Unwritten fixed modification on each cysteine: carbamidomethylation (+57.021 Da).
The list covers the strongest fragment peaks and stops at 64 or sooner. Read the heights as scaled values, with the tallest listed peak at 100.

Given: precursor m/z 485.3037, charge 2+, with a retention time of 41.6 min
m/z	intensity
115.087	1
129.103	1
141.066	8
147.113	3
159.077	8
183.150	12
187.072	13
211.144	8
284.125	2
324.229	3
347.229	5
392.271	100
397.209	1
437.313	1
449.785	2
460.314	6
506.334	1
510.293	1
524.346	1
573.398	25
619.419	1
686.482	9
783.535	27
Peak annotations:
129.103 → y1-18
147.113 → y1
159.077 → a2
183.150 → int PI-28
187.072 → b2
211.144 → int PI
284.125 → b3
324.229 → int PIL
347.229 → y3
392.271 → y7^2
397.209 → b4
437.313 → int PILI
449.785 → y8^2
460.314 → y4
510.293 → b5
524.346 → int PILIS
573.398 → y5
686.482 → y6
783.535 → y7
Leading candidate: ADPILISLK
Certainty: 0.99
Formula: C45H80N10O13; Calculated monoisotopic mass: 968.5906 Da; Protein's organism: Homo sapiens; Order not shown by the fragments: S7-L8

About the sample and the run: organism=Homo sapiens. MS/MS fragmentation: HCD.